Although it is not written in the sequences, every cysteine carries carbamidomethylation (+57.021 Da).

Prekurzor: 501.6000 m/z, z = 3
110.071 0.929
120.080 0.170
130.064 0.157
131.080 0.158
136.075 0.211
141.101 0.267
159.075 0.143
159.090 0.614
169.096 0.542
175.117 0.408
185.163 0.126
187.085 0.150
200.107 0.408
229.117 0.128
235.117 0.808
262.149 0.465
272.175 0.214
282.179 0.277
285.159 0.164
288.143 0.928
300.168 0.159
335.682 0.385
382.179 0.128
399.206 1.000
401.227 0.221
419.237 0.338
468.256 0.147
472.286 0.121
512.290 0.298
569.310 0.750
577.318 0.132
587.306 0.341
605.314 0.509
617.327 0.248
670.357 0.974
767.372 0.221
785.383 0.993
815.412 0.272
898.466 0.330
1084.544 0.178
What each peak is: {"y1 +R": 175.12, "y2 +S": 262.15, "y3 +H": 399.21, "y3++": 200.11, "y4 +I": 512.29, "y5 +G": 569.31, "y5++": 285.16, "y6 +T": 670.36, "y6++": 335.68, "y7 +D": 785.38, "y8 +I": 898.47, "y9 +W": 1084.54, "b2 +HP": 235.12, "b4 +AI": 419.24, "b5 +W": 605.31, "y3-NH3": 382.18, "y7-H2O": 767.37, "b3-H2O": 288.14, "b4-H2O": 401.23, "b5-H2O": 587.31, "b7-H2O": 815.41, "a5": 577.32, "internal-TG-CO": 131.08, "internal-PA-CO": 141.10, "internal-TG": 159.08, "internal-PA": 169.10, "internal-ID": 229.12, "internal-IW-CO": 272.18, "internal-PAI": 282.18, "internal-IW": 300.17, "internal-PAIW": 468.26, "imm H": 110.07, "imm W": 159.09}
Proposed peptide: HPAIWIDTGIHSR
Probability: 99%
Explained intensity: 92%
Backbone bonds with an ion: 10 of 12
From protein: Carboxypeptidase A5 (CPA5, Q8WXQ8)
Stretches of unproven order: H1-P2, A3-I4

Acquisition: This sample is of Homo sapiens origin. Enzymatic digestion was performed using trypsin. Fragmentation was done with HCD.